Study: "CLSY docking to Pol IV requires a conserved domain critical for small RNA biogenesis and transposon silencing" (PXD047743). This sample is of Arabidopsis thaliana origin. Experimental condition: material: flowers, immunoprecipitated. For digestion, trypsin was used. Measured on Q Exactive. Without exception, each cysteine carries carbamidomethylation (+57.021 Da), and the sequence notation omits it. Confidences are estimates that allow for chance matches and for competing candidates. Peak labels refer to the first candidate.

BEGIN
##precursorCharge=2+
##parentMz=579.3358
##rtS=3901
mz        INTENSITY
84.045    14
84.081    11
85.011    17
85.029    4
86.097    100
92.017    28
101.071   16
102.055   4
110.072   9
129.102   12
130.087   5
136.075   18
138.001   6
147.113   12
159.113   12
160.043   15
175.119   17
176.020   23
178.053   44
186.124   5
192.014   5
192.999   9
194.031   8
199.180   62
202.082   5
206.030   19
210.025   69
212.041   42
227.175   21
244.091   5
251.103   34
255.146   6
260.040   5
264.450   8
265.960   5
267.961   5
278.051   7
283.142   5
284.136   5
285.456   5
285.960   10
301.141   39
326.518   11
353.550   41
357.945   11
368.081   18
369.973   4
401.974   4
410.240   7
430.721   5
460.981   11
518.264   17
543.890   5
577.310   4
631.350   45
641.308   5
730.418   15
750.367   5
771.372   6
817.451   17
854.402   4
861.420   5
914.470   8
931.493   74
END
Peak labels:
175.12 y1
518.26 y4
631.35 y5
730.42 y6
817.45 y7
931.49 y8
227.18 b2
914.47 y8-NH3
410.24 b4-H2O
199.18 a2
84.05 Imm-Q-NH3
86.10 Imm-L/I
101.07 Imm-Q
Suggested sequence: LINSVINQTR 0.99
Mods: none
Monoisotopic mass: 1156.6564 Da
Precursor mass error: +0.5 ppm
Share of listed intensity explained: 38%
Backbone bonds with an ion: 6 of 9